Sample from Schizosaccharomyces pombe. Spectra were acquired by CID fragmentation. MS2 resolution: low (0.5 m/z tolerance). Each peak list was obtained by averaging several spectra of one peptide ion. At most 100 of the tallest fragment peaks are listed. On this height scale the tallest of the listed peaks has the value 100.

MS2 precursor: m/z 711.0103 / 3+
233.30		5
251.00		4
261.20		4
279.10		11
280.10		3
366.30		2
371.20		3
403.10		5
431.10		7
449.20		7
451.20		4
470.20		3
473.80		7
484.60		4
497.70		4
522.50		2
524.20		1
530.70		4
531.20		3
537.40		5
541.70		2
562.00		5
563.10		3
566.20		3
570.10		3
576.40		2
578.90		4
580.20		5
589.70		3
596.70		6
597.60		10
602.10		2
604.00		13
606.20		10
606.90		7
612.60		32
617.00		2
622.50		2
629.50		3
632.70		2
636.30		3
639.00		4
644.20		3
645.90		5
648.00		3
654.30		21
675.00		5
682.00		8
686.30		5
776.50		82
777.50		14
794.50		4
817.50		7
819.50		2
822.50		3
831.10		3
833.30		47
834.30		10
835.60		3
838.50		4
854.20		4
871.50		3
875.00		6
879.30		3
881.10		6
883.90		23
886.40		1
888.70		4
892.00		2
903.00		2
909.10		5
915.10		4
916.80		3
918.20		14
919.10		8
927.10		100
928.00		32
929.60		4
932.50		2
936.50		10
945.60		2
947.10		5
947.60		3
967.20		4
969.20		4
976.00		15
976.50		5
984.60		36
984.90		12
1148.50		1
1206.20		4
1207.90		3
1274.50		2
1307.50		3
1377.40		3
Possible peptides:
- YDSTLMLTFIENHDLYR	near certain
Monoisotopic mass: 2130.0092 Da
Explained intensity: 52%
Backbone bonds with an ion: 10 of 16
Taxon: Schizosaccharomyces pombe
Order taken from the database: M6-L7, F9-E11, N12-H13, L15-R17
Labelled peaks: 451.20 y(3), 566.20 y(4), 817.50 y(6), 604.00 y(9)^2+, 1307.50 y(10), 654.30 y(10)^2+, 776.50 y(12)^2+, 833.30 y(13)^2+, 883.90 y(14)^2+, 927.10 y(15)^2+, 984.60 y(16)^2+, 279.10 b(2), 580.20 b(5), 918.20 y(15)-H2O^2+, 612.60 y(15)-H2O^3+, 449.20 b(4)-H2O